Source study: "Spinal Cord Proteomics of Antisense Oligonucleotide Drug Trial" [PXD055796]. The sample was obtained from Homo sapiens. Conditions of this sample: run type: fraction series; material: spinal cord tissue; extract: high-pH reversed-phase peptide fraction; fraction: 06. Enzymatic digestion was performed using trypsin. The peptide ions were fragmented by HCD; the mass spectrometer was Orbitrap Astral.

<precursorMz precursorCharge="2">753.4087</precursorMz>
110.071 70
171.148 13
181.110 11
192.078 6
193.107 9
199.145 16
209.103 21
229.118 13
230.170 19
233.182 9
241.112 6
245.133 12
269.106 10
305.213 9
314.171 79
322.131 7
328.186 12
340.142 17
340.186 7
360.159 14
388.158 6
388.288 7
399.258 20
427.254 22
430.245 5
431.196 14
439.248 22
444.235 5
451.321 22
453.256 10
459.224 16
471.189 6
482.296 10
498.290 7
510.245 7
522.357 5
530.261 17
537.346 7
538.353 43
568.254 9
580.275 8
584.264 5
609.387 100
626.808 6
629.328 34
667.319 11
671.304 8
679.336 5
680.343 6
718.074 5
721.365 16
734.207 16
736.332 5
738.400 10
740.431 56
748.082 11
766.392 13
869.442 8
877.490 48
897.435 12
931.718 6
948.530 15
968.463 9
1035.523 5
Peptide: VVDLMAHMASK[+304.2071] (confident)
Molecular formula: C59[13C]7H113N15[15N]2O18S2; Precursor mass error: -2.5 ppm; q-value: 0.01; From protein: Glyceraldehyde-3-phosphate dehydrogenase (GAPDH, P04406); Observed mass: 1504.803 Da
Identified fragments:
imm H	110.07
a2	171.15
internal AH-CO	181.11
b2	199.15
internal AH	209.10
internal DL	229.12
internal HM-CO	241.11
internal LM	245.13
internal HM	269.11
tag ion	305.21
b3	314.17
internal VDL	328.19
internal MAH	340.14
internal DLM	360.16
a4	399.26
b4	427.25
y5-H2O++	430.25
internal DLMA	431.20
y5++	439.25
y1	451.32
internal VDLM	459.22
y2	538.35
y3	609.39
b6	629.33
a7	738.40
y4	740.43
b7	766.39
a8	869.44
y5	877.49
b8	897.44
y6	948.53
b9	968.46